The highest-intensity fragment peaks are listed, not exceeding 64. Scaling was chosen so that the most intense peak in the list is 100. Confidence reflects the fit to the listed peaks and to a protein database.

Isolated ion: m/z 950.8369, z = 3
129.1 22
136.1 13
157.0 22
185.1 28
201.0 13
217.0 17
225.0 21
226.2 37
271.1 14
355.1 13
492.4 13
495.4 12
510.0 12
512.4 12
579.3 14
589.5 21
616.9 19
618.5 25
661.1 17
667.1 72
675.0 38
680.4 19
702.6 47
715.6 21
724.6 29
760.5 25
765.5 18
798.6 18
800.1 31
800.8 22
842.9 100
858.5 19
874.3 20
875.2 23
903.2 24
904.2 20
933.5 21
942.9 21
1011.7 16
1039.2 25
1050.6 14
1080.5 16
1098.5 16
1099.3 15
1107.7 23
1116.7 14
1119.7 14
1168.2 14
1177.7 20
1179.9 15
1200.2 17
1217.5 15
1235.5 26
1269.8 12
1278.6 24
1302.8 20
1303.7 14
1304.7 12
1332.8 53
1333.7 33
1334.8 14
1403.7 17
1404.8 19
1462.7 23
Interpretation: SEPKPSGPGAGGGVGLVAPGAGVTAVTSPFTK
Chance of being right: 90%
Mods: none; Molecular formula: C126H204N34O41; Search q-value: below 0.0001; Source protein: Tau-tubulin kinase 1 (Ttbk1, Q6PCN3); Location: 887-918; Organism: Mus musculus; Residues whose order the peaks leave open: S1-E2, P3-L16, P19-A21, V23-V26, P29-K32
Fragment matches:
mz,ion
492.4,y4
579.3,y5
680.4,y6
1050.6,y10
1107.7,y11
1332.8,y14
667.1,y14²⁺
1403.7,y15
702.6,y15²⁺
217.0,b2
675.0,b16²⁺
724.6,b17²⁺
129.1,y1-H2O
933.5,y9-H2O
715.6,b17-H2O²⁺
618.5,b15²⁺ or y13²⁺
1217.5,b15-H2O or y13-H2O
1235.5,b15 or y13
1333.7,y14 iso1
1404.8,y15 iso1

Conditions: Derived from Mus musculus. Sample conditions: strain: Swiss; material: brain synaptic membrane fraction; time: postnatal day 15. Enzymatic digestion was performed using trypsin. MS/MS on Orbitrap Fusion, fragmentation by HCD. MS2 resolution: low (0.5 m/z tolerance).